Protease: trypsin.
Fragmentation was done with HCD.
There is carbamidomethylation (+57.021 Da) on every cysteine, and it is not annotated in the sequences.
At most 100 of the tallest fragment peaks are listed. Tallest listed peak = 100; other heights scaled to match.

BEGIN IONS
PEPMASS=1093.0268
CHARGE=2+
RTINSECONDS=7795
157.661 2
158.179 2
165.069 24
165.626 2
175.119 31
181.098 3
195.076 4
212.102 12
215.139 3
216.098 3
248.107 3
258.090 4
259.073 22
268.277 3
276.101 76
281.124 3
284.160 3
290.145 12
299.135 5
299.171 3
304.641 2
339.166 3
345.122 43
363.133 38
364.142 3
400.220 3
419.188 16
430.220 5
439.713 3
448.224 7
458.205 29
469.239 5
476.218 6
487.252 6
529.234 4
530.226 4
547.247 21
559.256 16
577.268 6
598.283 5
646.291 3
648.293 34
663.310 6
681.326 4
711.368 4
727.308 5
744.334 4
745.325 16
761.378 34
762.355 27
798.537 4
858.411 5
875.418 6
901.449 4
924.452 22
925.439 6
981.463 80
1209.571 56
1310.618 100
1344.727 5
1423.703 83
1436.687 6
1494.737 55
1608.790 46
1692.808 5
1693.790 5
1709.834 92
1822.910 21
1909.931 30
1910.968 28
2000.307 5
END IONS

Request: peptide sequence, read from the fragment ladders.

Precursor neutral mass is 2184.039 Da (m/z 1093.0268, charge state 2+).

y series, read from the C-terminus, starting from water plus a proton (19.018):
y1 175.119: +156.101 = R
y2 290.145: +115.026 = D
y3 419.188: +129.043 = E
y4 547.247: +128.059 = Q
y5 648.293: +101.046 = T
y6 761.378: +113.085 = L/I
y7 924.452: +163.074 = Y
y8 981.463: +57.011 = G
y10 1209.571: +228.108 = a gap consistent with D + L/I, or E + V, or M + P
y11 1310.618: +101.047 = T
y12 1423.703: +113.085 = L/I
y13 1494.737: +71.034 = A
y14 1608.790: +114.053 = N
y15 1709.834: +101.044 = T
y16 1822.910: +113.076 = L/I
y17 1909.931: +87.021 = S
From the end of the y ladder to the whole peptide (MH+): 275.12 = a gap consistent with F + Q, or K + M(+15.99)

Start at 1.007 (a proton) and follow the b series from the N-terminus:
b2 276.101: +275.094 = a gap consistent with M(+15.99) + Q
b3 363.133: +87.032 = S
b4 476.218: +113.085 = L/I
b5 577.268: +101.050 = T
b? 875.418: +298.150 = a gap of unknown composition

Putting the steps together: [275.094 Da]SLTNALT[228.108 Da]GYLTQEDR. This is not a full sequence. L is written for L/I.

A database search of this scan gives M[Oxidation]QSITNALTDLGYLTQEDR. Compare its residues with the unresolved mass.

275.094: M[Oxidation]Q, 275.094 by calculation
228.108: DL, 228.111 by calculation
The peptide's calculated mass is 2184.037 Da.

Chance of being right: 0.99
Fragment ions: y1 at 175.119; b2-CH4SO at 212.102; internal IT at 215.139; internal QS at 216.098; a2 at 248.107; b2-H2O at 258.090; b2-NH3 at 259.073; b2 at 276.101; y2 at 290.145; b3-CH4SO at 299.135; internal NAL at 299.171; b3-H2O at 345.122; b3 at 363.133; internal ITNA at 400.220; y3 at 419.188; a4 at 448.224; b4-H2O at 458.205; b4 at 476.218; y4-H2O at 529.234; y4-NH3 at 530.226; y4 at 547.247; b5-H2O at 559.256; b5 at 577.268; y5 at 648.293; b7-H2O at 744.334; b7-NH3 at 745.325; y6 at 761.378; b8-NH3 at 858.411; b8 at 875.418; y7 at 924.452; y8 at 981.463; y10 at 1209.571; y11 at 1310.618; y12 at 1423.703; y13 at 1494.737; y14 at 1608.790; y15-NH3 at 1692.808; y15 at 1709.834; y16 at 1822.910; y17 at 1909.931